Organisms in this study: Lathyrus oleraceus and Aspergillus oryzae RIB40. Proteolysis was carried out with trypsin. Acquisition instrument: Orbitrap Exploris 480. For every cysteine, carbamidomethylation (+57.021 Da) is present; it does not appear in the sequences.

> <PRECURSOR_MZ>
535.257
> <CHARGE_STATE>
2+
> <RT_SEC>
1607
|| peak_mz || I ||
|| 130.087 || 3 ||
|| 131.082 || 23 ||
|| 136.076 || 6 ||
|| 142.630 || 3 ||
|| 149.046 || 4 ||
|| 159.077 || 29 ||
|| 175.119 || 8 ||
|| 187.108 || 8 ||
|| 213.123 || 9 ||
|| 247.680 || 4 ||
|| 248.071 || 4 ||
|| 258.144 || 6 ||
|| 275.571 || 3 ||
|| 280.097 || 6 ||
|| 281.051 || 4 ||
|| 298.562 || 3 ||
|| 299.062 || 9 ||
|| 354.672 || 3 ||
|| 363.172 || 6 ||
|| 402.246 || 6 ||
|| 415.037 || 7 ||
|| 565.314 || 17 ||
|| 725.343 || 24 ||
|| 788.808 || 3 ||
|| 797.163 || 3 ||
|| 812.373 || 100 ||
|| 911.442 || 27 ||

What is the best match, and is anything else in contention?
SAVSCYQVR
Confidence: 0.99

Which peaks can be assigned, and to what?
y1	175.119
y3	402.246
y4	565.314
y5	725.343
y5^2	363.172
y6	812.373
y7	911.442
b2	159.077
b3	258.144
a2	131.082
internal VS	187.108
internal SC	248.071
immonium Y	136.076

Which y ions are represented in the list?
y1, y3, y4, y5, y6 and y7.